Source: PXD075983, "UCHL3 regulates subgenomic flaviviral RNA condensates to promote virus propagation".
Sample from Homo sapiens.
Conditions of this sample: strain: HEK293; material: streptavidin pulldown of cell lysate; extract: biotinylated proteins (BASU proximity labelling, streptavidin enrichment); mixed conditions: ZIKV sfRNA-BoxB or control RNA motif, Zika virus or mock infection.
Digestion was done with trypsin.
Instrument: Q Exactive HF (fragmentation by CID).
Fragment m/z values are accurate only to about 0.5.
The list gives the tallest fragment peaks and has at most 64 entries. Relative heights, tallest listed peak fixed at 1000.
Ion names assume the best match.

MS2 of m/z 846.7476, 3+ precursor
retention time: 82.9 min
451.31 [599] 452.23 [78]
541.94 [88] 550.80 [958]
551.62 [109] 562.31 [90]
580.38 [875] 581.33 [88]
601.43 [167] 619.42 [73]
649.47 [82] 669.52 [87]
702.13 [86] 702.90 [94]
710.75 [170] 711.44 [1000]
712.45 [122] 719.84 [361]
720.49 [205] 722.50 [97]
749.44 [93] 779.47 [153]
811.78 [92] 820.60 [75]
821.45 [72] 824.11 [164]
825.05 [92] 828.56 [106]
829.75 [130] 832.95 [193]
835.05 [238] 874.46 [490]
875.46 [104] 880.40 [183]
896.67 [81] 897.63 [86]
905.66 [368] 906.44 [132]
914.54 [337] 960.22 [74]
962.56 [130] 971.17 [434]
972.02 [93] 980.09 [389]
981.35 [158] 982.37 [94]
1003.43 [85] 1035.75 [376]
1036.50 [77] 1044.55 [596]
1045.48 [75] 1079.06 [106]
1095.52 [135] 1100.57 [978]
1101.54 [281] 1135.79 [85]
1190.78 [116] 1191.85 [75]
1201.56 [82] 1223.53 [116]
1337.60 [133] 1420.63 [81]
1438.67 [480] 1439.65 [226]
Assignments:
  580.38 y2 +EK(tmtpro)
  711.44 y3 +M
  874.46 y4 +Y
  1003.43 y5 +E
  1100.57 y6 +P
  550.80 y6++
  1201.56 y7 +T
  601.43 y7++
  722.50 y9++ +QN
  779.47 y10++ +N
  749.44 b7
  880.40 b8 +M
  981.35 b9 +T
  1095.52 b10 +N
  1223.53 b11 +Q
  1337.60 b12 +N
  669.52 b12++
  1438.67 b13 +T
  719.84 b13++
  832.95 b15++ +PE
  914.54 b16++ +Y
  980.09 b17++ +M
  562.31 y2-H2O
  1079.06 y16-H2O++
  1420.63 b13-H2O
  824.11 b15-H2O++
  905.66 b16-H2O++
  971.17 b17-H2O++
  451.31 y1 or b4
  1044.55 y15++ or b18++
  581.33 y2 M+1
  712.45 y3 M+1
  875.46 y4 M+1
  982.37 b9 M+1
  1101.54 y6 M+1
  1439.65 b13 M+1
ID: LHISPSNMTNQNTPEYMEK(tmtpro)
Confidence: very strong
Other possibilities: none in contention
Elemental formula: C102[13C]7H173N27[15N]2O36S2
Precursor error: -0.2 ppm
Intensity explained: 77%
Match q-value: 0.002
Organism: Homo sapiens
Neutral mass: 2537.221 Da
Residues whose order the peaks leave open: L1-N7, E18-K19